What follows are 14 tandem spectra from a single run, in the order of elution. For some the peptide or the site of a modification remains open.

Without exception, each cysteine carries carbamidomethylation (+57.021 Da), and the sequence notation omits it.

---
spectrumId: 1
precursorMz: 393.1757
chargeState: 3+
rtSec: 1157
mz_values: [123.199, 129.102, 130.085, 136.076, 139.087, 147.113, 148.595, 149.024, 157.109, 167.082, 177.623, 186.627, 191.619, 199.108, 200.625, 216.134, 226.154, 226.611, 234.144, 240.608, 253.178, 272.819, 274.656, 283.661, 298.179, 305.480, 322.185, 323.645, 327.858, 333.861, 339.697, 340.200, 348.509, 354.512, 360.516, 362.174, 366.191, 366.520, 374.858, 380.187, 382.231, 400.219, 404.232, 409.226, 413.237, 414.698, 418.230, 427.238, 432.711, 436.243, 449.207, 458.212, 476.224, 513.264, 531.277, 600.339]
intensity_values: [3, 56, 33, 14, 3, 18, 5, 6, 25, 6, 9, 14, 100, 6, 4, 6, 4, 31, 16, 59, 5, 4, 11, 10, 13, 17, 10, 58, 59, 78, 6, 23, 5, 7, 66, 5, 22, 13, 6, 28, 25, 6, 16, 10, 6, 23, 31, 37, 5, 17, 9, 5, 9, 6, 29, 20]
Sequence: RRS(+79.97)PS(+79.97)LSSK [probable]; else RRS(+79.97)PSLS(+79.97)SK [outside chance]
Calculated monoisotopic mass: 1176.5054 Da | Protein's organism: Homo sapiens
Assigned peaks (best match):
147.113  y1
234.144  y2
157.109  b2++
240.608  b3++
129.102  y1-H2O
130.085  y1-NH3
216.134  y2-H2O
600.339  y6-H3PO4
148.595  b2-NH3++
382.231  b3-H3PO4
191.619  b3-H3PO4++
323.645  b5-H3PO4++
380.187  b6-H3PO4++
360.516  parent-H3PO4+++

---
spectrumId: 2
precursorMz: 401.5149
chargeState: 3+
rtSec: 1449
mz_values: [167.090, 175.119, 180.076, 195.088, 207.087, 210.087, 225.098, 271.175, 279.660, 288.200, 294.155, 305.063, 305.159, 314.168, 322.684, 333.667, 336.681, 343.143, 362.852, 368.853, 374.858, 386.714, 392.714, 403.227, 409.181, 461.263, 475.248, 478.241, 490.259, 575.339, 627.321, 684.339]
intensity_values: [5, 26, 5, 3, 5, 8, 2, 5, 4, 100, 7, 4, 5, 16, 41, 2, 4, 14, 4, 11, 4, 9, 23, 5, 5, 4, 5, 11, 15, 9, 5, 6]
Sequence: HS(+79.97)LTGHSDIR [secure]
Calculated monoisotopic mass: 1201.5241 Da | Protein's organism: Homo sapiens
Assigned peaks:
175.119  y1
288.200  y2
403.227  y3
490.259  y4
627.321  y5
684.339  y6
305.063  b2
271.175  y2-NH3
305.159  y5-H2O++
333.667  y6-H2O++
207.087  b2-H3PO4
478.241  b5-H3PO4
409.181  b8-H3PO4++
368.853  parent-H3PO4+++
167.090  internal-GH-CO
195.088  internal-GH
225.098  internal-HS

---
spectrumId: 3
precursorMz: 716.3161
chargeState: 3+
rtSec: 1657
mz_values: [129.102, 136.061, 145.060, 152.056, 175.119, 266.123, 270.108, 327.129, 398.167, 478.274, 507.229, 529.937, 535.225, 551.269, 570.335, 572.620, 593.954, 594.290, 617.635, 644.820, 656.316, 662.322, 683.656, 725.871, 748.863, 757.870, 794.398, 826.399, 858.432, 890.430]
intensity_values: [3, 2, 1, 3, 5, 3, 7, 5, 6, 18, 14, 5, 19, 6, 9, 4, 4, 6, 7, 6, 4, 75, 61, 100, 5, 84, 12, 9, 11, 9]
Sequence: S(+79.97)EAGAHPEGM(+15.99)EGATRPGLQR [probable]
Calculated monoisotopic mass: 2145.9263 Da | Protein's organism: Homo sapiens
Assigned peaks:
175.119  y1
570.335  y5
478.274  y9++
644.820  y12++
757.870  y14++
826.399  y15++
890.430  y17++
593.954  y17+++
617.635  y18+++
725.871  y14-CH4SO++
748.863  y14-H2O++
794.398  y15-CH4SO++
858.432  y17-CH4SO++
270.108  b3-H3PO4
327.129  b4-H3PO4
398.167  b5-H3PO4
535.225  b6-H3PO4
683.656  parent-H3PO4+++
266.123  internal-GAH
594.290  y17+++ isotope

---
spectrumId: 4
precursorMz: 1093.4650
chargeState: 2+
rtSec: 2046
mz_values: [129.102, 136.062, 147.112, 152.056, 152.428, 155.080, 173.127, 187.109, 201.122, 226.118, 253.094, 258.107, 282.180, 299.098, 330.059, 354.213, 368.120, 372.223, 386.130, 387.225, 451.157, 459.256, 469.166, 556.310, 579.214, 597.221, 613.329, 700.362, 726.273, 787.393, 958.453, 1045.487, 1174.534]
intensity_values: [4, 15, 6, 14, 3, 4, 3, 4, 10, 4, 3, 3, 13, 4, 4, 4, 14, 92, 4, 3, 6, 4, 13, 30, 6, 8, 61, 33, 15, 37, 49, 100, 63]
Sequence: LSVSS(+79.97)NDTQESGNSSGPSPGAK [favoured]; else LSVSSNDT(+79.97)QESGNSSGPSPGAK [outside chance]; else LSVS(+79.97)SNDTQESGNSSGPSPGAK [outside chance]
Protein's organism: Homo sapiens
Assigned peaks (best match):
147.112  y1
372.223  y4
459.256  y5
556.310  y6
613.329  y7
700.362  y8
787.393  y9
958.453  y11
1045.487  y12
1174.534  y13
201.122  b2
387.225  b4
129.102  y1-H2O
354.213  y4-H2O
282.180  b3-H2O
173.127  a2
155.080  internal-GP
187.109  internal-SV
226.118  internal-PGA
258.107  internal-QE

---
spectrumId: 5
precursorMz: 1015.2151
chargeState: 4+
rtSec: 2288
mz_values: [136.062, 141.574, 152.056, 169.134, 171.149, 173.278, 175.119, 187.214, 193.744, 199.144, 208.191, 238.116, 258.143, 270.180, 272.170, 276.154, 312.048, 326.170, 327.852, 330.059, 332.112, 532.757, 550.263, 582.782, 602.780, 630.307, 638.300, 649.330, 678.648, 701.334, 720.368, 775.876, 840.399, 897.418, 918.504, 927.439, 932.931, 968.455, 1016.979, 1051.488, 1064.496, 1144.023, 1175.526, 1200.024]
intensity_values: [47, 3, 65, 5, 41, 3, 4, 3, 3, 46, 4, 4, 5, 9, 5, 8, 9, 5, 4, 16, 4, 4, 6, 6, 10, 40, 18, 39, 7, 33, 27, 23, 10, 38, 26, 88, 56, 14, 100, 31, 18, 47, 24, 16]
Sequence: VVAPVESHVPESNQAQGES(+79.97)PAANEGTTVQHPEAPQEEK [probable]
Calculated monoisotopic mass: 4056.8338 Da | Protein's organism: Homo sapiens
Assigned peaks:
276.154  y2
630.307  y5
927.439  y8
1064.496  y9
532.757  y9++
775.876  y14++
840.399  y15++
897.418  y16++
932.931  y17++
968.455  y18++
1016.979  y19++
199.144  b2
270.180  b3
918.504  b9
258.143  y2-H2O
1175.526  y10-NH3
1051.488  y20-H3PO4++
171.149  a2
326.170  internal-PVE
550.263  internal-PVESH
649.330  internal-PVESHV

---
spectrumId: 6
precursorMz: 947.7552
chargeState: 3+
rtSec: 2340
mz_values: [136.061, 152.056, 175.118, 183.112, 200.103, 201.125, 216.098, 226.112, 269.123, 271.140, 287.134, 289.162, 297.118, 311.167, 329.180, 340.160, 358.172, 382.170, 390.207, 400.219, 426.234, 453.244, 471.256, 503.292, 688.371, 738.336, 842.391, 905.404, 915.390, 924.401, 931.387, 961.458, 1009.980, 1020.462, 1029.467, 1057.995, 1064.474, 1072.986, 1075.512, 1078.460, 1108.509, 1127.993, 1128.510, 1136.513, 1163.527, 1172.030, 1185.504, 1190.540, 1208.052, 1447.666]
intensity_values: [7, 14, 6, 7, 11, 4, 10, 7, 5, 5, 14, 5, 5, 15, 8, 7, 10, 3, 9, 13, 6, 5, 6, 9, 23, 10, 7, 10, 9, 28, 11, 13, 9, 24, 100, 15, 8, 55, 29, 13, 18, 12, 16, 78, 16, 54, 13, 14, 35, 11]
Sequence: LSQAAGASPLS(+79.97)ESDKEDNGSEGQLTNR [uncertain]; else LSQAAGASPLSES(+79.97)DKEDNGSEGQLTNR [uncertain]
Protein's organism: Homo sapiens
Assigned peaks (best match):
175.118  y1
289.162  y2
390.207  y3
503.292  y4
688.371  y6
961.458  y9
1075.512  y10
1190.540  y11
1447.666  y13
1078.460  y19++
201.125  b2
329.180  b3
400.219  b4
471.256  b5
924.401  y17-H3PO4++
1029.467  y19-H3PO4++
1072.986  y20-H3PO4++
1108.509  y21-H3PO4++
1208.052  y24-H3PO4++
183.112  b2-H2O
311.167  b3-H2O
453.244  b5-H2O
200.103  internal-QA
216.098  internal-SQ
269.123  internal-SQA-H2O
271.140  internal-QAA
287.134  internal-SQA
358.172  internal-SQAA

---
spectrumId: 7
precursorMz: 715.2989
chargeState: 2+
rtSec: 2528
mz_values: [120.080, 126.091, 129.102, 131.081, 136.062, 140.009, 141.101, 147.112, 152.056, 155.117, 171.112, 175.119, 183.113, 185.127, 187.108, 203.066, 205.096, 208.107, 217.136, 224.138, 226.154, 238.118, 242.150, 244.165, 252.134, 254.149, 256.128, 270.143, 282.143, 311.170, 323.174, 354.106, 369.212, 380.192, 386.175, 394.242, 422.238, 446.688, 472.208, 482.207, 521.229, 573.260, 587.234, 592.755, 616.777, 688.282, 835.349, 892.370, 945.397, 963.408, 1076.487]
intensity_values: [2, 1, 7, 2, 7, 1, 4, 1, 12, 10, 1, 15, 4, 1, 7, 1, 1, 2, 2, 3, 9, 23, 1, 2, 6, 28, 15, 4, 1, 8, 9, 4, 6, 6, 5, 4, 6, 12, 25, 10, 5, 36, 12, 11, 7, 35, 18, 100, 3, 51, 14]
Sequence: VSS(+79.97)LAGFTDCHR [secure]
Calculated monoisotopic mass: 1428.5857 Da | Protein's organism: Homo sapiens
Assigned peaks:
175.119  y1
472.208  y3
587.234  y4
688.282  y5
835.349  y6
892.370  y7
446.688  y7++
963.408  y8
482.207  y8++
1076.487  y9
187.108  b2
354.106  b3
945.397  y8-H2O
573.260  y10-H3PO4++
616.777  y11-H3PO4++
256.128  b3-H3PO4
369.212  b4-H3PO4
185.127  internal-LA
205.096  internal-GF
242.150  internal-LAG
120.080  Imm-F

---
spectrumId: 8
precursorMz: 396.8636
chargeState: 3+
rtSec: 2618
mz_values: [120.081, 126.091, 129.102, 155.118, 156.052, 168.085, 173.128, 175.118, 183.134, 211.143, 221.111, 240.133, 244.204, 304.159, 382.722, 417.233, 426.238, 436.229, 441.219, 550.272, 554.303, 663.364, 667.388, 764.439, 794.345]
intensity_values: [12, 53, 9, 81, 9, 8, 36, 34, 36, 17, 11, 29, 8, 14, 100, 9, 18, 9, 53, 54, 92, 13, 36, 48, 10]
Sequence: S(+79.97)LGSPLLHER [probable]; else SLGS(+79.97)PLLHER [outside chance]
Calculated monoisotopic mass: 1187.5700 Da | Protein's organism: Homo sapiens
Assigned peaks (best match):
175.118  y1
304.159  y2
441.219  y3
221.111  y3++
554.303  y4
667.388  y5
764.439  y6
382.722  y6++
426.238  y7++
417.233  y7-H2O++
240.133  b3-H3PO4
211.143  internal-PL

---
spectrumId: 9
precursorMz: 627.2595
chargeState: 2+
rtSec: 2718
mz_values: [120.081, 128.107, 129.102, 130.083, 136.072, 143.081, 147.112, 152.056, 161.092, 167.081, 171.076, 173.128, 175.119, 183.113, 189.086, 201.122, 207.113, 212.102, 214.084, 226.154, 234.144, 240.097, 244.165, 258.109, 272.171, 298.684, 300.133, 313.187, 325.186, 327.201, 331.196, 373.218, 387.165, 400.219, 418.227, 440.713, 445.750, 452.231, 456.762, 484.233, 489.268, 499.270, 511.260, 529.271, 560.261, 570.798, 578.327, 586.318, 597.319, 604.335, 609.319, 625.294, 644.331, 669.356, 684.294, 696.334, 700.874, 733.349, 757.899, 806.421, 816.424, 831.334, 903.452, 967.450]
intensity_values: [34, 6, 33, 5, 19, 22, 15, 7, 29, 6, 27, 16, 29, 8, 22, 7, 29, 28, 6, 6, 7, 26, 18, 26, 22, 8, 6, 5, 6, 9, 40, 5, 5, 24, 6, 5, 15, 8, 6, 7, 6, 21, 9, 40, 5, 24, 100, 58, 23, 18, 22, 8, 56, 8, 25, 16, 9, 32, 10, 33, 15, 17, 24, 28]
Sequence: STSFM(+15.99)SVS(+79.97)PSK [favoured]; else STSFM(+15.99)S(+79.97)VSPSK [outside chance]
Protein's organism: Homo sapiens
Assigned peaks (best match):
147.112  y1
234.144  y2
331.196  y3
684.294  y6
831.334  y7
189.086  b2
129.102  y1-H2O
313.187  y3-H2O
400.219  y4-H3PO4
586.318  y6-H3PO4
733.349  y7-H3PO4
440.713  y8-H3PO4++
967.450  y9-H3PO4
484.233  y9-H3PO4++
171.076  b2-H2O
258.109  b3-H2O
161.092  a2
120.081  Imm-F

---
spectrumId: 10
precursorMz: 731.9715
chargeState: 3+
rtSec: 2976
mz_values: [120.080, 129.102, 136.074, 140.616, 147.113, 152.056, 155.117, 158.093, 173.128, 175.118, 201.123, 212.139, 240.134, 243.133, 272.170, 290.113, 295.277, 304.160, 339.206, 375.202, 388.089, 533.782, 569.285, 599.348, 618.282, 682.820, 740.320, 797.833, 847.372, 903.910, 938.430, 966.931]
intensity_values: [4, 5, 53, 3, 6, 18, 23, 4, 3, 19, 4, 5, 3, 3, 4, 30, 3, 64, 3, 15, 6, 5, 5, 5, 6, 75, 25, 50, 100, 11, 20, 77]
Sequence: YGS(+79.97)IVDDERLSAEEMDER [secure]
Calculated monoisotopic mass: 2192.8933 Da | Protein's organism: Homo sapiens
Assigned peaks:
175.118  y1
304.160  y2
618.282  y10++
740.320  y12++
797.833  y13++
847.372  y14++
903.910  y15++
388.089  b3
158.093  y1-NH3
966.931  y17-H3PO4++
290.113  b3-H3PO4
173.128  internal-LS-CO
201.123  internal-LS
136.074  Imm-Y

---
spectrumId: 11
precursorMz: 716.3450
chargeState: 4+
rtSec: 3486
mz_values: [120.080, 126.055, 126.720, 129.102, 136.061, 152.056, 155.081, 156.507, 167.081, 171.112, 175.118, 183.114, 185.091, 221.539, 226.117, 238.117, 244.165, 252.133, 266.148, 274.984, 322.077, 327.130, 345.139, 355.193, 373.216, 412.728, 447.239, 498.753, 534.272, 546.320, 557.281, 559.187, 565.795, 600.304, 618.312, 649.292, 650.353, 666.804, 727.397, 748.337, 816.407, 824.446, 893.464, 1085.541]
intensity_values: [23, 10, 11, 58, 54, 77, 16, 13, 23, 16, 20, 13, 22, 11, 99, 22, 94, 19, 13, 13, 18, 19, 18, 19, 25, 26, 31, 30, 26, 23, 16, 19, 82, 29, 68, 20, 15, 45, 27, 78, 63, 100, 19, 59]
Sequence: KADTTTPTPTAILAPGS(+79.97)PAS(+79.97)PPGSLEPK [favoured]; else KADTTTPTPT(+79.97)AILAPGSPAS(+79.97)PPGSLEPK [outside chance]
Protein's organism: Homo sapiens
Assigned peaks (best match):
244.165  y2
727.397  y7
824.446  y8
412.728  y8++
618.312  b6
816.407  b8
1085.541  b11
129.102  y1-H2O
355.193  y3-H2O
893.464  y9-H3PO4
447.239  y9-H3PO4++
183.114  b2-NH3
600.304  b6-H2O
498.753  b10-H2O++
534.272  b11-H2O++
155.081  internal-PG
226.117  internal-APG
252.133  internal-PPG
322.077  internal-PGS(+79.97)

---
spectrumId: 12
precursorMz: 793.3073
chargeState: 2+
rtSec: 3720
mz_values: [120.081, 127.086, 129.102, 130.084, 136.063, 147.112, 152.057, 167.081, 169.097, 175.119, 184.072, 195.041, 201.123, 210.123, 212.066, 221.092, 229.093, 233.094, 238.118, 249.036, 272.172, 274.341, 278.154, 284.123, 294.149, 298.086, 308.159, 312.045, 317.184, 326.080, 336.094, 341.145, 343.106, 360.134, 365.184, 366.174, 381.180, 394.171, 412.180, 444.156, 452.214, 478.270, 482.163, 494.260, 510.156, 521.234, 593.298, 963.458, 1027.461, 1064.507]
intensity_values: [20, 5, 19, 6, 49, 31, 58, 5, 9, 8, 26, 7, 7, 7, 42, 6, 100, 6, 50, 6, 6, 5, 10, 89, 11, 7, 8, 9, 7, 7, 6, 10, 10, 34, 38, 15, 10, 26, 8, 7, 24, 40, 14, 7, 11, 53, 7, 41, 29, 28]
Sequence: NNMTAS(+79.97)M(+15.99)FDLSMK [probable]
Calculated monoisotopic mass: 1584.6024 Da
Assigned peaks:
147.112  y1
278.154  y2
365.184  y3
478.270  y4
593.298  y5
229.093  b2
360.134  b3
129.102  y1-H2O
130.084  y1-NH3
1027.461  y9-H3PO4
212.066  b2-NH3
343.106  b3-NH3
444.156  b4-NH3
120.081  Imm-F

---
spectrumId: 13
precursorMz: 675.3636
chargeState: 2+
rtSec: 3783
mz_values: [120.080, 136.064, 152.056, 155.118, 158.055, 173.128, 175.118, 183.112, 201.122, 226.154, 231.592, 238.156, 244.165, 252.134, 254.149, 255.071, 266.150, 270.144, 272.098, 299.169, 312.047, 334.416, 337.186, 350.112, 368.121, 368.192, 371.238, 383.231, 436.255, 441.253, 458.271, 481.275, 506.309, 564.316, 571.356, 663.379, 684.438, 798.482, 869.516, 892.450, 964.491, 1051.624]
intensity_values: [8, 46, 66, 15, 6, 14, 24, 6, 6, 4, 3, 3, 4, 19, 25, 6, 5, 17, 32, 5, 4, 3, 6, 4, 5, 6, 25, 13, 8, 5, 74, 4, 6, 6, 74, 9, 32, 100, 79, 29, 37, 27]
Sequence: VTS(+79.97)LANLISPVR [secure]
Calculated monoisotopic mass: 1348.7116 Da | Protein's organism: Homo sapiens
Assigned peaks:
175.118  y1
371.238  y3
458.271  y4
571.356  y5
684.438  y6
798.482  y7
869.516  y8
201.122  b2
368.121  b3
892.450  b8
1051.624  y10-H3PO4
183.112  b2-H2O
270.144  b3-H3PO4
350.112  b3-H2O
383.231  b4-H3PO4
173.128  a2
299.169  internal-LAN

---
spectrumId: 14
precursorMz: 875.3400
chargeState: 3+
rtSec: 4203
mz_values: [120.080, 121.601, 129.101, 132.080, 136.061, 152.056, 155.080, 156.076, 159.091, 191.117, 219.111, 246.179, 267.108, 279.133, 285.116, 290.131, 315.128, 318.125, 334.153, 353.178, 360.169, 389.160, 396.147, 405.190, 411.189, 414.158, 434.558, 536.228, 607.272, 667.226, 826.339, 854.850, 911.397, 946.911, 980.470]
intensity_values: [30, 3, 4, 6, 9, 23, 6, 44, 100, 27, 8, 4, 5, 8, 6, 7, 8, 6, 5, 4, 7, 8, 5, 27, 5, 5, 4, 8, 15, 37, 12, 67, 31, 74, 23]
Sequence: AFWMAIGGDRDEIEGLS(+79.97)S(+79.97)DEEH [probable]
Calculated monoisotopic mass: 2622.9975 Da | Protein's organism: Homo sapiens
Assigned peaks:
156.076  y1
285.116  y2
414.158  y3
219.111  b2
405.190  b3
536.228  b4
607.272  b5
267.108  y2-H2O
396.147  y3-H2O
191.117  a2
290.131  internal-WM-CO
318.125  internal-WM
334.153  internal-FW
389.160  internal-WMA
120.080  Imm-F
159.091  Imm-W

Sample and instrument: Species of origin: Homo sapiens. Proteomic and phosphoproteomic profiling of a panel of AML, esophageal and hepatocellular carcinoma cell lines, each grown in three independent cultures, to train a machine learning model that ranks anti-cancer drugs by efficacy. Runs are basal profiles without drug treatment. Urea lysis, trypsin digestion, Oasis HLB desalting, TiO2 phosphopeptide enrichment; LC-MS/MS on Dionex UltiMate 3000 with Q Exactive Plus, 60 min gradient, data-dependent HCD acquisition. The sample: material: cancer cell line. Protease: trypsin. The peptides were measured on Q Exactive Plus.